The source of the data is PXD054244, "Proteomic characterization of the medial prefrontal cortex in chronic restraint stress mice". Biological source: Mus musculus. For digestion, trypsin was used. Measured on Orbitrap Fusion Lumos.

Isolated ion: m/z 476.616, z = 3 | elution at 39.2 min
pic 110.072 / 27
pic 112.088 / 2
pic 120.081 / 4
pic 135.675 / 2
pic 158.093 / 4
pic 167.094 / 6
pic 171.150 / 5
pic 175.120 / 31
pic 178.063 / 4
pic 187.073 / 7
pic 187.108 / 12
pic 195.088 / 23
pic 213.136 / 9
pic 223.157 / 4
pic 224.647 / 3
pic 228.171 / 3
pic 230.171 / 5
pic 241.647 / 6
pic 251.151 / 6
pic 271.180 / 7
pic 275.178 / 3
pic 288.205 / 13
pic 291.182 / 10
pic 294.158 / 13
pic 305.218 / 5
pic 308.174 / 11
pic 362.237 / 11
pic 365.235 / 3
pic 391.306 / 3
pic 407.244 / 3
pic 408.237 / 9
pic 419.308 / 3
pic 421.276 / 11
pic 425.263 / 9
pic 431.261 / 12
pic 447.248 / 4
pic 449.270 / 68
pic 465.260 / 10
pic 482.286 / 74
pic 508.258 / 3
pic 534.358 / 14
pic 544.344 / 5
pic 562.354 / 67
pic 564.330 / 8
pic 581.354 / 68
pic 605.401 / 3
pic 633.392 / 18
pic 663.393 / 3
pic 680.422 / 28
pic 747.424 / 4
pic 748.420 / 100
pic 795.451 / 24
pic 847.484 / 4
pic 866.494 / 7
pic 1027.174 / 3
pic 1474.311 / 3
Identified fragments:
175.120 y1
288.205 y2
425.263 y3
213.136 y3^2+
482.286 y4
241.647 y4^2+
581.354 y5
291.182 y5^2+
680.422 y6
795.451 y7
866.494 y8
362.237 b1
449.270 b2
562.354 b3
633.392 b4
748.420 b5
847.484 b6
158.093 y1-NH3
271.180 y2-NH3
408.237 y3-NH3
465.260 y4-NH3
564.330 y5-NH3
663.393 y6-NH3
431.261 b2-H2O
544.344 b3-H2O
421.276 a2
534.358 a3
605.401 a4
167.094 internal GH-CO
187.073 internal AD
195.088 internal GH
223.157 internal HL-CO
251.151 internal HL
294.158 internal VGH
308.174 internal GHL
407.244 internal VGHL
110.072 imm. H
112.088 imm. R-NH3
305.218 intact tag
Candidate sequences:
- [+304.2071]-GSLADVVGHLR [0.99]
PTMs: a TMTpro tag on the N-terminus
Calculated mass: 1426.8217 Da
Intensity explained: 92%
Protein match: Regulating synaptic membrane exocytosis protein 1 (Rims1, Q99NE5)
Organism: Mus musculus
Neutral mass: 1426.826 Da
Stretches of unproven order: none